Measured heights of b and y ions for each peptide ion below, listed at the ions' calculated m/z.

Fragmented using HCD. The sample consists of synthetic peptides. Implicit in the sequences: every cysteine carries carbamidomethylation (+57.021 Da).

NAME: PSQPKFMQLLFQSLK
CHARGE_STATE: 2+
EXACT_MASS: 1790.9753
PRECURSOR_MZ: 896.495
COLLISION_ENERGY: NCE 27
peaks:
147.1128 [648] [y(1)]  260.1969 [210] [y(2)]  313.1506 [370] [b(3)]  347.2289 [249] [y(3)]  529.2786 [243] [b(9)++]
622.3559 [240] [y(5)]  740.4232 [482] [y(12)++]  1107.6230 [286] [y(9)]  1254.6915 [399] [y(10)]  1317.7024 [256] [b(11)]
1445.7610 [218] [b(12)]  1479.8392 [999] [y(12)]

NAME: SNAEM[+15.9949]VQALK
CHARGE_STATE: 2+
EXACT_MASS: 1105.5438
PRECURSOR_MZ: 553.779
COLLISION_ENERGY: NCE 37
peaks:
147.1128 [350] [y(1)]  202.0822 [999] [b(2)]  260.1969 [191] [y(2)]  273.1194 [204] [b(3)]  331.2340 [324] [y(3)]
353.2018 [9] [y(6)++]  402.1619 [37] [b(4)]  417.7231 [6] [y(7)++]  453.2417 [11] [y(8)++]  459.2926 [235] [y(4)]
549.1973 [23] [b(5)]  558.3610 [249] [y(5)]  648.2657 [8] [b(6)]  705.3964 [236] [y(6)]  834.4390 [143] [y(7)]
905.4761 [149] [y(8)]

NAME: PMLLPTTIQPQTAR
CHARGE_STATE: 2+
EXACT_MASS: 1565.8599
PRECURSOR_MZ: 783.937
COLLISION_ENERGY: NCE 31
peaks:
175.1190 [18] [y(1)]  229.1005 [352] [b(2)]  246.1561 [3] [y(2)]  342.1846 [599] [b(3)]  455.2686 [100] [b(4)]
556.8066 [47] [y(10)++]  572.3151 [74] [y(5)]  613.3486 [15] [y(11)++]  700.3737 [48] [y(6)]  813.4577 [38] [y(7)]
914.5054 [42] [y(8)]  1015.5531 [45] [y(9)]  1112.6058 [999] [y(10)]  1225.6899 [91] [y(11)]  1338.7739 [58] [y(12)]
1469.8145 [5] [y(13)]

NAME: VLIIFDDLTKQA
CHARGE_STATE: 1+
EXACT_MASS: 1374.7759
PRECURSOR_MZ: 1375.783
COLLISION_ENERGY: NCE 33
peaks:
213.1598 [792] [b(2)]  218.1135 [87] [y(2)]  326.2438 [999] [b(3)]  346.2085 [184] [y(3)]  439.3279 [283] [b(4)]
447.2562 [91] [y(4)]  560.3402 [56] [y(5)]  586.3963 [67] [b(5)]  675.3672 [104] [y(6)]  701.4232 [35] [b(6)]
790.3941 [44] [y(7)]  816.4502 [244] [b(7)]  937.4625 [60] [y(8)]  1030.5819 [27] [b(9)]  1286.7355 [114] [b(11)]

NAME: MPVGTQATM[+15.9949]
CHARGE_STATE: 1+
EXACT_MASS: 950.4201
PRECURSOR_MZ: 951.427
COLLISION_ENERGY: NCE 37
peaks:
166.0532 [646] [y(1)]  229.1005 [367] [b(2)]  267.1009 [754] [y(2)]  328.1689 [999] [b(3)]  338.1380 [118] [y(3)]
385.1904 [371] [b(4)]  486.2381 [153] [b(5)]  614.2966 [152] [b(6)]  685.3338 [76] [b(7)]  820.3869 [78] [y(8)]

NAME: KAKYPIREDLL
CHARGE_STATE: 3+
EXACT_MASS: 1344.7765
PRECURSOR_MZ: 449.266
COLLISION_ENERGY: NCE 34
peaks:
132.1019 [597] [y(1)]  200.1394 [152] [b(2)]  245.1860 [35] [y(2)]  294.6788 [17] [b(5)++]  328.2343 [66] [b(3)]
428.2504 [14] [y(7)++]  429.2714 [31] [b(7)++]  491.2976 [42] [b(4)]  493.7927 [21] [b(8)++]  551.3062 [999] [b(9)++]
607.8482 [307] [b(10)++]  645.3566 [99] [y(5)]  758.4407 [30] [y(6)]  855.4935 [66] [y(7)]  1018.5568 [17] [y(8)]
1101.6051 [19] [b(9)]

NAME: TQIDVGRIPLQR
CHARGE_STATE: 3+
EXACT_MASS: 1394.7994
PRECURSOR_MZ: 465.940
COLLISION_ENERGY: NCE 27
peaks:
175.1190 [16] [y(1)]  230.1135 [203] [b(2)]  257.1608 [6] [y(4)++]  303.1775 [2] [y(2)]  343.1976 [14] [b(3)]
385.7114 [2] [b(7)++]  420.2641 [52] [y(7)++]  458.2245 [2] [b(4)]  469.7983 [224] [y(8)++]  513.3143 [33] [y(4)]
527.3118 [320] [y(9)++]  583.8538 [999] [y(10)++]  626.3984 [9] [y(5)]  647.8831 [87] [y(11)++]

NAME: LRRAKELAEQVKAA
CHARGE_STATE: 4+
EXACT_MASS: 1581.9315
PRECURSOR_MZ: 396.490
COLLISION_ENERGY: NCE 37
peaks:
161.0921 [114] [y(2)]  213.6504 [84] [b(3)++]  249.1690 [45] [b(4)++]  252.1609 [35] [b(6)+++]  270.1924 [43] [b(2)]
289.1870 [885] [y(3)]  313.2165 [412] [b(5)++]  313.5347 [14] [b(8)+++]  377.7378 [999] [b(6)++]  388.2554 [269] [y(4)]
434.2798 [406] [b(7)++]  469.7983 [604] [b(8)++]  497.3307 [177] [b(4)]  516.3140 [52] [y(5)]  534.3196 [578] [b(9)++]
598.3489 [208] [b(10)++]  647.8831 [39] [b(11)++]  754.4683 [49] [b(6)]

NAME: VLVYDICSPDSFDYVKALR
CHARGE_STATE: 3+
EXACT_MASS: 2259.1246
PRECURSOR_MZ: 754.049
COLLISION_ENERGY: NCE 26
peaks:
175.1190 [98] [y(1)]  213.1598 [999] [b(2)]  288.2030 [30] [y(2)]  312.2282 [304] [b(3)]  359.2401 [65] [y(3)]
475.2915 [22] [b(4)]  487.3351 [55] [y(4)]  549.8007 [31] [y(9)++]  586.4035 [23] [y(5)]  590.3184 [96] [b(5)]
607.3142 [16] [y(10)++]  655.8406 [290] [y(11)++]  699.3566 [310] [y(12)++]  703.4025 [49] [b(6)]  749.4669 [50] [y(6)]
779.3719 [533] [y(13)++]  835.9140 [257] [y(14)++]  893.4274 [416] [y(15)++]  974.9591 [532] [y(16)++]  1011.5622 [30] [y(8)]
1024.4933 [298] [y(17)++]  1081.0354 [36] [y(18)++]  1098.5942 [41] [y(9)]  1310.6740 [136] [y(11)]  1397.7059 [54] [y(12)]
1557.7366 [20] [y(13)]

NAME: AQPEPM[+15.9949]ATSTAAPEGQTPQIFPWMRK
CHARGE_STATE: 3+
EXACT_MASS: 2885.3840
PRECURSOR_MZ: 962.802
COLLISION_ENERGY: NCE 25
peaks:
200.1030 [876] [b(2)]  297.1557 [40] [b(3)]  303.2139 [22] [y(2)]  426.1983 [147] [b(4)]  432.7311 [30] [y(6)++]
601.8288 [256] [y(9)++]  652.3526 [60] [y(10)++]  717.3865 [248] [y(5)]  744.8926 [81] [y(12)++]  857.9403 [314] [y(14)++]
864.4549 [157] [y(6)]  893.4589 [107] [y(15)++]  928.9774 [53] [y(16)++]  977.5389 [36] [y(7)]  979.5013 [62] [y(17)++]
1023.0173 [138] [y(18)++]  1073.5411 [137] [y(19)++]  1109.0597 [103] [y(20)++]  1172.5253 [33] [b(12)]  1182.5774 [54] [y(21)++]
1202.6503 [298] [y(9)]  1231.1038 [999] [y(22)++]  1295.6251 [52] [y(23)++]  1303.6980 [52] [y(10)]  1344.1515 [904] [y(24)++]
1714.8734 [87] [y(14)]

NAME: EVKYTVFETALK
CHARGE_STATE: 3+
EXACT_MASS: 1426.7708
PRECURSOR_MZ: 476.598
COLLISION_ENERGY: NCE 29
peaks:
147.1128 [167] [y(1)]  260.1969 [148] [y(2)]  331.2340 [104] [y(3)]  354.7000 [184] [y(6)++]  432.2816 [450] [y(4)]
520.2766 [73] [b(4)]  561.3243 [543] [y(5)]  600.3372 [37] [y(10)++]  621.3243 [229] [b(5)]  708.3926 [999] [y(6)]
720.3926 [111] [b(6)]  807.4611 [49] [y(7)]  908.5088 [19] [y(8)]

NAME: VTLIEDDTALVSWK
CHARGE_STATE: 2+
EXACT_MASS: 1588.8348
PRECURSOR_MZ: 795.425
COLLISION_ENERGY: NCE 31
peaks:
147.1128 [91] [y(1)]  201.1234 [263] [b(2)]  314.2074 [187] [b(3)]  333.1921 [145] [y(2)]  420.2242 [568] [y(3)]
427.2915 [68] [b(4)]  519.2925 [273] [y(4)]  556.3341 [16] [b(5)]  632.3766 [157] [y(5)]  638.8246 [16] [y(11)++]
671.3610 [5] [b(6)]  695.3666 [13] [y(12)++]  703.4138 [110] [y(6)]  804.4614 [155] [y(7)]  887.4357 [6] [b(8)]
919.4883 [165] [y(8)]  958.4728 [25] [b(9)]  1034.5153 [446] [y(9)]  1071.5569 [15] [b(10)]  1163.5579 [999] [y(10)]
1276.6420 [452] [y(11)]  1389.7261 [153] [y(12)]  1490.7737 [16] [y(13)]

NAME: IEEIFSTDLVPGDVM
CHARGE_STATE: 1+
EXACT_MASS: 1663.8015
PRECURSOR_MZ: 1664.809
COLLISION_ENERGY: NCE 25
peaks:
372.1765 [130] [b(3)]  485.2606 [151] [b(4)]  518.2279 [822] [y(5)]  617.2963 [226] [y(6)]  632.3290 [190] [b(5)]
820.4087 [41] [b(7)]  935.4357 [799] [b(8)]  1048.5198 [884] [b(9)]  1147.5881 [999] [b(10)]

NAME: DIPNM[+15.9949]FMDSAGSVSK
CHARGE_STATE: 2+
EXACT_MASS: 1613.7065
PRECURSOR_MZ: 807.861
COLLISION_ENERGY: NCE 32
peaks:
147.1128 [81] [y(1)]  229.1183 [31] [b(2)]  234.1448 [191] [y(2)]  333.2133 [57] [y(3)]  420.2453 [55] [y(4)]
477.2667 [93] [y(5)]  548.3038 [91] [y(6)]  635.3359 [215] [y(7)]  645.2787 [53] [y(12)++]  693.8051 [999] [y(13)++]
750.3629 [253] [y(8)]  881.4033 [316] [y(9)]  1028.4717 [366] [y(10)]  1175.5071 [156] [y(11)]  1289.5500 [57] [y(12)]
1386.6028 [68] [y(13)]